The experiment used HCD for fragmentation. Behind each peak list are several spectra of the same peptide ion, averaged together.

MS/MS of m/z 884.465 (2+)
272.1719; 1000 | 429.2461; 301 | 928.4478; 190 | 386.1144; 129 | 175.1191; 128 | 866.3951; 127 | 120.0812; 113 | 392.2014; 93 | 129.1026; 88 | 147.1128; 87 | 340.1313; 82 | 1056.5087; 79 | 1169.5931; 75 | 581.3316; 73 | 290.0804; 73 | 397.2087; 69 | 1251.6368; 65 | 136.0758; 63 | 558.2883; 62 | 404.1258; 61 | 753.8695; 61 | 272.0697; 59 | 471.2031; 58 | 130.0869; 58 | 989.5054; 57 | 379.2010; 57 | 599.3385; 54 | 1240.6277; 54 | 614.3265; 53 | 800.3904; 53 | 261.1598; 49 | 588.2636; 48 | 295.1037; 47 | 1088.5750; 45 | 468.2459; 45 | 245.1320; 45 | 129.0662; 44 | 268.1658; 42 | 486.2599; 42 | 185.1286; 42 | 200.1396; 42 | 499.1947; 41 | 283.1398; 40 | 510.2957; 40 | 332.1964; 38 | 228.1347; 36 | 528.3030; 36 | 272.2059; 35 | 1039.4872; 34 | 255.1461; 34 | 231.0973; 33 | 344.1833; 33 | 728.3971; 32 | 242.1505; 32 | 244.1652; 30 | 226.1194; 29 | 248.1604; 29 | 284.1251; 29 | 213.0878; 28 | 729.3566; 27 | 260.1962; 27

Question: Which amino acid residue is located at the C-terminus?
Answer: Arginine (R).

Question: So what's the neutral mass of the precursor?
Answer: With 1.00728 as the proton mass, (m/z − 1.00728) × 2 = 1766.915 Da.

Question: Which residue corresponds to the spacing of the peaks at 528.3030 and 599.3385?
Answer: For a gap of 71.0355, the match is alanine (A), with residue mass 71.0371.

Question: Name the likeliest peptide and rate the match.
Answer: LATELALQGAADNIDPR (99%)

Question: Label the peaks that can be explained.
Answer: 129.07: int GA; 175.12: y1; 185.13: b2; 200.14: int NI-CO; 213.09: int DP; 228.13: int NI; 231.10: int TE; 242.15: int LQ; 255.15: y2-NH3; 268.17: b3-H2O; 272.17: y2; 344.18: int TEL; 397.21: b4-H2O; 510.30: b5-H2O; 528.30: b5; 581.33: b6-H2O; 599.34: b6; 614.33: y5; 729.36: y6; 800.39: y7; 928.45: y9; 1039.49: y10-NH3; 1056.51: y10; 1169.59: y11; 1240.63: y12

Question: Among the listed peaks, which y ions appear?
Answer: y1, y2, y5, y6, y7, y9, y10, y11 and y12.

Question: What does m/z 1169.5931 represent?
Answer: m/z 1169.5931 represents y11, namely the last 11 residues (LQGAADNIDPR), charge 1+.

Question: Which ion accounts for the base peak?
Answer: m/z 272.1719, ion y2, the last 2 residues (PR), charge 1+.

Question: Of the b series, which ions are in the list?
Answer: b2, b5 and b6.